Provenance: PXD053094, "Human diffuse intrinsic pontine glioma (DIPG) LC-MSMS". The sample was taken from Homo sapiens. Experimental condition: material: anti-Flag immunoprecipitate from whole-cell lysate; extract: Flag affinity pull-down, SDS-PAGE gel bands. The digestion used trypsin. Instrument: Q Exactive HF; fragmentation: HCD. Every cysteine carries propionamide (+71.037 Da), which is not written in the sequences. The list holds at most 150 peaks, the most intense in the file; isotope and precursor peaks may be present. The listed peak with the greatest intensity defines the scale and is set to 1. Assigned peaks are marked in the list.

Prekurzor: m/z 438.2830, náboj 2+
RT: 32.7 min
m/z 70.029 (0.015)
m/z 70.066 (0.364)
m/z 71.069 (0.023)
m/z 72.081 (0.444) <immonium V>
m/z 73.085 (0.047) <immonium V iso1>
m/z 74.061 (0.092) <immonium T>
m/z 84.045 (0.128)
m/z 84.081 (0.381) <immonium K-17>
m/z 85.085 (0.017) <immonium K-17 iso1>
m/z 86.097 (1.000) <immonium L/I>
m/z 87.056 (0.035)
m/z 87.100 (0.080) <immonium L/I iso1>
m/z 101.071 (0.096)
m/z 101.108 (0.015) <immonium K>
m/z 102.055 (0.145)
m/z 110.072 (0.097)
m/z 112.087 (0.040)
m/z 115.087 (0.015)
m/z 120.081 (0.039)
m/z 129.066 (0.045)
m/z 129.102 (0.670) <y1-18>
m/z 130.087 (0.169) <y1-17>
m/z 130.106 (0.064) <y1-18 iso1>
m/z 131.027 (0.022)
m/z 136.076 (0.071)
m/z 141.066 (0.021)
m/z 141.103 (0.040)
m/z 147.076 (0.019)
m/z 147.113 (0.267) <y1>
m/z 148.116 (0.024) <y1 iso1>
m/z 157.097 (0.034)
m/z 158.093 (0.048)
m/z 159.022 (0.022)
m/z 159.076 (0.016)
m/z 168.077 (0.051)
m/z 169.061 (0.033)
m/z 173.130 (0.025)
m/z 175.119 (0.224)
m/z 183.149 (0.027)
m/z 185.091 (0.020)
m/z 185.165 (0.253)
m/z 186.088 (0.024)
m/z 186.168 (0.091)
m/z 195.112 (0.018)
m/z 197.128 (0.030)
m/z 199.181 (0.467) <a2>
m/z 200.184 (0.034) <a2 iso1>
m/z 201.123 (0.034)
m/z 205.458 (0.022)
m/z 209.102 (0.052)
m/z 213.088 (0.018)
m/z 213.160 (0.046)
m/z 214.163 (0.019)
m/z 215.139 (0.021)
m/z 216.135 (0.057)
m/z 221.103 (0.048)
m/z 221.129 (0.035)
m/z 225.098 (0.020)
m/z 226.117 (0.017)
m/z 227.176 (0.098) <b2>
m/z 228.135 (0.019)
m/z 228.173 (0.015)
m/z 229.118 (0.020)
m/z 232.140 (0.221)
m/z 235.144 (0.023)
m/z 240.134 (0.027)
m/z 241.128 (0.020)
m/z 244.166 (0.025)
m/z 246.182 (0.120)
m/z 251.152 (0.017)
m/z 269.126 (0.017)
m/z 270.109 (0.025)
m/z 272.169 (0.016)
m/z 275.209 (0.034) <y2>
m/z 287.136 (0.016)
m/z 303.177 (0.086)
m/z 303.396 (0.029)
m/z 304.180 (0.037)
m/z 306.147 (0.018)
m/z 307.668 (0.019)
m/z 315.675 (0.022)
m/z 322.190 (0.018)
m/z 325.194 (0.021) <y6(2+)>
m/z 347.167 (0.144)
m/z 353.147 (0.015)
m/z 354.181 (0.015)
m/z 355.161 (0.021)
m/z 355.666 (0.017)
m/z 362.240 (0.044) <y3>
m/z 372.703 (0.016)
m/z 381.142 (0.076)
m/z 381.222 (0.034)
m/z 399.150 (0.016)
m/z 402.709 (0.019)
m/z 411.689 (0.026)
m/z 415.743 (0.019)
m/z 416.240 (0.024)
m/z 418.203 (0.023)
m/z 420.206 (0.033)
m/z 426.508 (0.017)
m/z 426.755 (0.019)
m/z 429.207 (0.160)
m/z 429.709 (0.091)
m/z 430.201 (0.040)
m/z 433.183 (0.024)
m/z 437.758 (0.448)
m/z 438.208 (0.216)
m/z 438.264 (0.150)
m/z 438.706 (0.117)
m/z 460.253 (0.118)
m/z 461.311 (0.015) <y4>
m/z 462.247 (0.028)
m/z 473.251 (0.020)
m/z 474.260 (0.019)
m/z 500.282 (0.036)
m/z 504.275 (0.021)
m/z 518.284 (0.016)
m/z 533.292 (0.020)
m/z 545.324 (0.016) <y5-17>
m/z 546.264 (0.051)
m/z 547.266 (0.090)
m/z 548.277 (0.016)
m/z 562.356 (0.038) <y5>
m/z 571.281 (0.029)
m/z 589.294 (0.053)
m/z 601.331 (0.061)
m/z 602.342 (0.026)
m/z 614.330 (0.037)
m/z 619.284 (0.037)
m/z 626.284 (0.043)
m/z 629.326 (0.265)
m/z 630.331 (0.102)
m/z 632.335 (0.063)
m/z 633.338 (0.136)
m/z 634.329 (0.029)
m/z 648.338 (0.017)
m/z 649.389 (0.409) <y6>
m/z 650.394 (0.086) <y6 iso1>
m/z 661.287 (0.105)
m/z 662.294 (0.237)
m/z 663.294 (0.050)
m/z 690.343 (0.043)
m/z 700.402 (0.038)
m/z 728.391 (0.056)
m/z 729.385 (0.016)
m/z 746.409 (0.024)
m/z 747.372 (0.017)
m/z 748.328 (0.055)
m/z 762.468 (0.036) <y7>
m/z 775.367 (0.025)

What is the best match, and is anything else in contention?
* LISTVSKK, probability 0.99

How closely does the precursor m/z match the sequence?
The mass error is +3.1 ppm, as the calculated m/z is 438.2817.

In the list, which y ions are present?
y1, y2, y3, y4, y5, y6 and y7.